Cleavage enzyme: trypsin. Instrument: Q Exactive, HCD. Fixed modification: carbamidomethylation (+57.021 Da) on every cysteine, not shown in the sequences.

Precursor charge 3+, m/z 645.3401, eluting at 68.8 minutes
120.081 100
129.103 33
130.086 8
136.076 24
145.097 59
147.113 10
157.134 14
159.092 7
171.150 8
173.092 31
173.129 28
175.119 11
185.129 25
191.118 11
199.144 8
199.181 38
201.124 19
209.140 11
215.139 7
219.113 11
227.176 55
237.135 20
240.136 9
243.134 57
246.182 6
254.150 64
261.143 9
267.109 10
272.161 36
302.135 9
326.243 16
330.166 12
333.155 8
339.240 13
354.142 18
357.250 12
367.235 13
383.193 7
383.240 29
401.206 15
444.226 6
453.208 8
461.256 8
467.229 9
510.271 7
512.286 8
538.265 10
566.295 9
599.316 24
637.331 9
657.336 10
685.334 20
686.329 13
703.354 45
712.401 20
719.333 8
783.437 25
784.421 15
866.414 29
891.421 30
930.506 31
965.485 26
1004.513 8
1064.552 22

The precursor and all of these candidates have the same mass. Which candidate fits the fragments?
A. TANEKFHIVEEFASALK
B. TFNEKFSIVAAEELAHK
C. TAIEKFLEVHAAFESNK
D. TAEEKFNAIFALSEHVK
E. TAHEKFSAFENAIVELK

Best fit: D
Matched b and y ions by option: 2 for A, 1 for B, 3 for C, 12 for D and 3 for E.

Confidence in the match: 0.99
Ions assigned: [(147.113, "y1"), (246.182, "y2"), (383.240, "y3"), (512.286, "y4"), (599.316, "y5"), (712.401, "y6"), (783.437, "y7"), (930.506, "y8"), (173.092, "b2"), (302.135, "b3"), (891.421, "b8"), (1004.513, "b9"), (129.103, "y1-H2O"), (130.086, "y1-NH3"), (703.354, "b13-NH3^2"), (145.097, "a2"), (254.150, "int(ALS-H2O)"), (272.161, "int(ALS)"), (330.166, "int(LSE)"), (333.155, "int(FNA)"), (354.142, "int(SEH)"), (401.206, "int(ALSE)"), (453.208, "int(SEHV)"), (467.229, "int(LSEH)"), (120.081, "imm F")]